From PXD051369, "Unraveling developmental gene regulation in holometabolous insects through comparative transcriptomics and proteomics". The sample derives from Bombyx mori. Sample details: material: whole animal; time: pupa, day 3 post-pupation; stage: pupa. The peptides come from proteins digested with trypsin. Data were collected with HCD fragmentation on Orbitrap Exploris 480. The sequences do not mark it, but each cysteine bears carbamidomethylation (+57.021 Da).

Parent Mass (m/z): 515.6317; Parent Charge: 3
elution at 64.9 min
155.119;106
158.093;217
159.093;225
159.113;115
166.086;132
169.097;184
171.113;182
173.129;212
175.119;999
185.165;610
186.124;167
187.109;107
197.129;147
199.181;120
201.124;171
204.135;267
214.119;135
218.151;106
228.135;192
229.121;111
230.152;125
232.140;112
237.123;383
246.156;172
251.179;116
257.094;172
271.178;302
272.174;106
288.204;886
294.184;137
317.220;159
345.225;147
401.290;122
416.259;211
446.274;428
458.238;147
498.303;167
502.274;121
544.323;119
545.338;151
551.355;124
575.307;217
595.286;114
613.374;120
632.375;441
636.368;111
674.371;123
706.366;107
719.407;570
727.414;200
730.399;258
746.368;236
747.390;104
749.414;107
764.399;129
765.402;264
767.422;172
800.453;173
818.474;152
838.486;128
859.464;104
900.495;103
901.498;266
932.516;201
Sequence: TKGNIVNVSSVTGLR [almost certain]
Modifications: none
Molecular formula: C65H117N21O22
Theoretical neutral mass: 1543.8682 Da
Mass error: +3.3 ppm
Bond coverage: 10 of 14
Organism: Bombyx mori
Measured neutral mass: 1543.873 Da
Order not shown by the fragments: T1-K2, G3-V6
Peak labels:
y1-NH3: 158.09
y1: 175.12
b2: 230.15
y2-NH3: 271.18
y2: 288.20
y3: 345.23
y4: 446.27
y5: 545.34
b6: 613.37
y6: 632.38
y7: 719.41
b7: 727.41
y8: 818.47
y9: 932.52